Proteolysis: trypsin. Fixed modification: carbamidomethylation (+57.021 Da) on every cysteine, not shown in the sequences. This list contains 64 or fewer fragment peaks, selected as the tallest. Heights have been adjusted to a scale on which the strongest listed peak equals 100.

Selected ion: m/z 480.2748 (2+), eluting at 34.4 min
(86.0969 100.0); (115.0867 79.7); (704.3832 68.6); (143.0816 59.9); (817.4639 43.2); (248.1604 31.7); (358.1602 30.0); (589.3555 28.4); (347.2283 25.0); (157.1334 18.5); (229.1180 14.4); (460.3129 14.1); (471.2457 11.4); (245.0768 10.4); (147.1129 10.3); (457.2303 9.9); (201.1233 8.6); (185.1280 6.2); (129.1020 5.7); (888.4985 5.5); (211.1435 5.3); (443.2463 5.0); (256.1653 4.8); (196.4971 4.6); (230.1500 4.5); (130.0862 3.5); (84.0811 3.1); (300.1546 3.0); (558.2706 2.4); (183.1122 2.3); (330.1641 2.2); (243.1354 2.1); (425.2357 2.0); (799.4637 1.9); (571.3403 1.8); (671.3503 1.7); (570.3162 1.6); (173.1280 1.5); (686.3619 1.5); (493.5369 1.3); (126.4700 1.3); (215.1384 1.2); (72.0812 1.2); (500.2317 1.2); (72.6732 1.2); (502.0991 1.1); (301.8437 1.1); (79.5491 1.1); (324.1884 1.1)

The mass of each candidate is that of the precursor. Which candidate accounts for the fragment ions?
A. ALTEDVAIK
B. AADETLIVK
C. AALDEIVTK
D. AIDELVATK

Candidate C: AALDEIVTK. The matched b and y ions number 3 for A, 4 for B, 11 for C and 5 for D.

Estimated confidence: almost certain
Explained peaks:
| m/z | ion |
|---|---|
| 72.08 | imm. V |
| 84.08 | imm. K-NH3 |
| 86.10 | imm. L/I |
| 115.09 | a2 |
| 129.10 | y1-H2O |
| 130.09 | y1-NH3 |
| 143.08 | b2 |
| 147.11 | y1 |
| 157.13 | AL-CO internal |
| 173.13 | VT-CO internal |
| 183.11 | VT-H2O internal |
| 185.13 | AL internal |
| 201.12 | VT internal |
| 215.14 | EI-CO internal |
| 229.12 | LD internal |
| 230.15 | y2-H2O |
| 243.14 | EI internal |
| 245.08 | DE internal |
| 248.16 | y2 |
| 256.17 | b3 |
| 300.15 | ALD internal |
| 347.23 | y3 |
| 358.16 | LDE internal |
| 443.25 | EIVT internal |
| 457.23 | DEIV internal |
| 460.31 | y4 |
| 471.25 | LDEI internal |
| 500.23 | b5 |
| 571.34 | y5-H2O |
| 589.36 | y5 |
| 704.38 | y6 |
| 817.46 | y7 |
| 888.50 | y8 |